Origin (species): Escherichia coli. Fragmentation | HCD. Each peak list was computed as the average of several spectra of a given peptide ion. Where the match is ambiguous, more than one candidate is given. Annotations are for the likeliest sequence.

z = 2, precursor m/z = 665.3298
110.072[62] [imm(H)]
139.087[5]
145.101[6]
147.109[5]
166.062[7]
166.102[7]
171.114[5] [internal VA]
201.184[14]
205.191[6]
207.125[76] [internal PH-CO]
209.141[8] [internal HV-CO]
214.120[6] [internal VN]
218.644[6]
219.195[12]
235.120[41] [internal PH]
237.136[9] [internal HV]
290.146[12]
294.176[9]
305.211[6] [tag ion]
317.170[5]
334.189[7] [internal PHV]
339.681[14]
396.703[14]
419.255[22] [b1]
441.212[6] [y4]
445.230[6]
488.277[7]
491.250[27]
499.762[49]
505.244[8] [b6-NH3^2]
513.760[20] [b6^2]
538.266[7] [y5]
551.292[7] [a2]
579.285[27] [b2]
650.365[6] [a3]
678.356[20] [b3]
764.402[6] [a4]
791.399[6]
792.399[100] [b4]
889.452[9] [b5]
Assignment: (itraq8)-NC(cam)VNPHVAD - 99%
PTMs: an iTRAQ 8-plex tag on the N-terminus and carbamidomethylation on C2
Monoisotopic mass: 1328.6450 Da
Bond coverage: 6 of 8
Protein match: Glyoxylate/hydroxypyruvate reductase B (ghrB, P37666)
Species: Escherichia coli
Residues whose order the peaks leave open: V7-D9